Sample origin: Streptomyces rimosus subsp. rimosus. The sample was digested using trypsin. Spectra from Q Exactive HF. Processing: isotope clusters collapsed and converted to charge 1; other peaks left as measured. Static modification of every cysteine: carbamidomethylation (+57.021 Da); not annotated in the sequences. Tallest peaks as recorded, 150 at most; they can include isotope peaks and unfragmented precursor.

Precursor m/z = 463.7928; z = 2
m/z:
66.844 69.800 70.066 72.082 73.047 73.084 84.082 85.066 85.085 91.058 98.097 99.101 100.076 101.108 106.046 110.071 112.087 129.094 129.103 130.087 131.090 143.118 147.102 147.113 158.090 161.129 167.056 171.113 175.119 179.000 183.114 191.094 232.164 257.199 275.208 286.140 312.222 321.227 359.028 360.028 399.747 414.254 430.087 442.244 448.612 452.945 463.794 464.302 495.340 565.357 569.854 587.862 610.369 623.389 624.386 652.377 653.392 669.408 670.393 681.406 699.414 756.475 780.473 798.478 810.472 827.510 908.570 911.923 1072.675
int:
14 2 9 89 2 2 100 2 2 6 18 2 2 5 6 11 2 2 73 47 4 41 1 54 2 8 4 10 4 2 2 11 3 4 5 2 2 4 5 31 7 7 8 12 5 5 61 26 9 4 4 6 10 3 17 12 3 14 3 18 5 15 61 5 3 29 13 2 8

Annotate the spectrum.
mz,ion
147.113,y1
275.208,y2
321.227,y5++
756.475,y6
827.510,y7
414.254,y7++
171.113,b2
286.140,b3
442.244,b4
652.377,b6
780.473,b7
129.103,y1-H2O
130.087,y1-NH3
257.199,y2-H2O
810.472,y7-NH3
143.118,a2
624.386,a6
463.794,precursor++
495.340,int. RPIK
70.066,imm(P)
72.082,imm(V)
84.082,imm(K-NH3)
101.108,imm(K)
112.087,imm(R-NH3)
73.084,imm(V) iso1
85.085,imm(K-NH3) iso1
131.090,y1-NH3 iso1

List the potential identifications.
VADRPIKK
Probability correct: 0.99
Close rivals: none found

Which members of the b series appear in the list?
b2, b3, b4, b6 and b7.

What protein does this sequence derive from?
Aspartate carbamoyltransferase (pyrB, A0ABY3ZA94), residues 29 to 36.